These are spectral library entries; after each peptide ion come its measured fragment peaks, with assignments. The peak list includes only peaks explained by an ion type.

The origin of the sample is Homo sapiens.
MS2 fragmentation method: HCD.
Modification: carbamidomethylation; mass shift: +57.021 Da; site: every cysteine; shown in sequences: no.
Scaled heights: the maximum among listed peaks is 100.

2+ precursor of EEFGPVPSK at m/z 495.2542
120.081 30 imm F
129.103 7 y1-H2O
147.113 5 y1
205.098 3 FG internal
231.098 14 a2
234.146 7 y2
241.083 13 b2-H2O
254.151 2 GPV internal
259.093 20 b2
264.164 7 y5++
292.675 2 y6++
313.188 5 y3-H2O
331.199 100 y3
366.209 16 y7++
388.152 14 b3-H2O
401.219 2 FGPV internal
430.267 2 y4
445.173 14 b4-H2O
527.321 23 y5
542.226 6 b5-H2O
584.342 37 y6
641.296 6 b6-H2O
659.307 2 b6
731.411 32 y7
Assignment confidence: almost certain

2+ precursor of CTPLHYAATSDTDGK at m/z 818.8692
110.072 45 imm H
129.103 37 y1-H2O
130.087 7 y1-NH3
147.114 10 y1
186.125 18 y2-H2O
204.135 86 y2
273.135 8 HY-CO internal
301.130 24 HY internal
319.162 24 y3
348.205 21 PLH internal
402.199 10 y4-H2O
420.212 51 y4
535.237 9 y5
581.287 21 a5
583.264 46 y11++
609.280 30 b5
622.270 36 y6
688.326 28 y13++
723.317 40 y7
744.354 19 a6
772.345 34 b6
776.341 10 y8-H2O
794.353 47 y8
809.858 19 precursor-H2O++
843.386 10 b7
847.379 8 y9-H2O
865.392 100 y9
914.417 10 b8
1010.437 8 y10-H2O
1015.460 9 b9
1028.456 99 y10
1165.513 44 y11
1217.545 8 b11
1433.598 7 b13
Assignment confidence: almost certain